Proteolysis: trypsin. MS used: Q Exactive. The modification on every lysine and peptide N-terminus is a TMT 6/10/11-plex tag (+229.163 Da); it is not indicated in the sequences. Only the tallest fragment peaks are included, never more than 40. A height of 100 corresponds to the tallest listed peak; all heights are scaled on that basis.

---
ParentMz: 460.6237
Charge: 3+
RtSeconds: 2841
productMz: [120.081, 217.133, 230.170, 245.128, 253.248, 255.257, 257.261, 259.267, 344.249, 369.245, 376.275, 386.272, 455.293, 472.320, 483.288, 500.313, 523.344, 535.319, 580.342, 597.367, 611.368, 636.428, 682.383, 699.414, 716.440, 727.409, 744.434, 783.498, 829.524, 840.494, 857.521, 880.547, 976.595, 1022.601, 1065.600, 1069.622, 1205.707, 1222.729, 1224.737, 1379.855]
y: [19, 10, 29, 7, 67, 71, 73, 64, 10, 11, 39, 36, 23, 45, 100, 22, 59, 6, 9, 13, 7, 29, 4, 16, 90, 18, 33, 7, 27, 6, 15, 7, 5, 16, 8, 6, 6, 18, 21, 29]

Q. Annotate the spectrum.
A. y1 = 376.28, y2 = 523.34, y3 = 636.43, y4 = 783.50, y5 = 880.55, b1 = 386.27, b2 = 500.31, b3 = 597.37, b4 = 744.43, b5 = 857.52, b2-NH3 = 483.29, b3-NH3 = 580.34, b4-NH3 = 727.41, b5-NH3 = 840.49, a2 = 472.32, a4 = 716.44, a5 = 829.52, p = 1379.86, int(PF-CO) = 217.13, int(PF) = 245.13, Imm-F = 120.08, tag ion = 230.17

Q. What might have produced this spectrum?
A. RNPFLFK - 0.99

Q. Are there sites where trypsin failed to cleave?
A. The missed-cleavage count is 1, with no cut after R1.